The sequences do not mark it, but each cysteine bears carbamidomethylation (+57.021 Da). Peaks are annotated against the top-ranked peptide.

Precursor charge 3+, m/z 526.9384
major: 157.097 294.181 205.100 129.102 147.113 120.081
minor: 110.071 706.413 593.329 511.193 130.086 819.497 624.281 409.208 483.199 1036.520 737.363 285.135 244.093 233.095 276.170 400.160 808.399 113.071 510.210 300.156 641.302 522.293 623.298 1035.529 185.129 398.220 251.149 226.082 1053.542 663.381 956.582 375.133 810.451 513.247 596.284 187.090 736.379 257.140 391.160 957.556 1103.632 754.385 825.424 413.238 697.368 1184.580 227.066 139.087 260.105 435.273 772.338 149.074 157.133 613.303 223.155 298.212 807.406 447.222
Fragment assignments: [(147.113, "y1 +K"), (294.181, "y2 +F"), (409.208, "y3 +D"), (522.293, "y4 +L"), (593.329, "y5 +A"), (706.413, "y6 +I"), (819.497, "y7 +L"), (1103.632, "y9 +FH"), (233.095, "b2 +TM"), (129.102, "y1-H2O"), (130.086, "y1-NH3"), (276.170, "y2-H2O"), (157.133, "IA-CO internal"), (185.129, "IA internal"), (223.155, "HL-CO internal"), (244.093, "QD internal"), (251.149, "HL internal"), (257.140, "FH-CO internal"), (260.105, "MQ internal"), (285.135, "FH internal"), (298.212, "LIA internal"), (300.156, "ALD internal"), (375.133, "MQD internal"), (391.160, "QDF internal"), (398.220, "FHL internal"), (400.160, "DFH internal"), (413.238, "IALD internal"), (435.273, "HLIA internal"), (447.222, "ALDF internal"), (513.247, "DFHL internal"), (110.071, "imm H"), (120.081, "imm F")]
Leading candidate: TMQDFHLIALDFK
Confidence in the match: confident
Elemental formula: C73H111N17O20S
Calculated monoisotopic mass: 1577.7912 Da
Mass error: +1.4 ppm
Explained intensity: 53%
Bond coverage: 9 of 12
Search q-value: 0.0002
Measured neutral mass: 1577.793 Da
Stretches of unproven order: T1-M2, Q3-D4, F5-H6

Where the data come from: Recorded for this sample: organism: Helicobacter pylori. Cleaved with trypsin.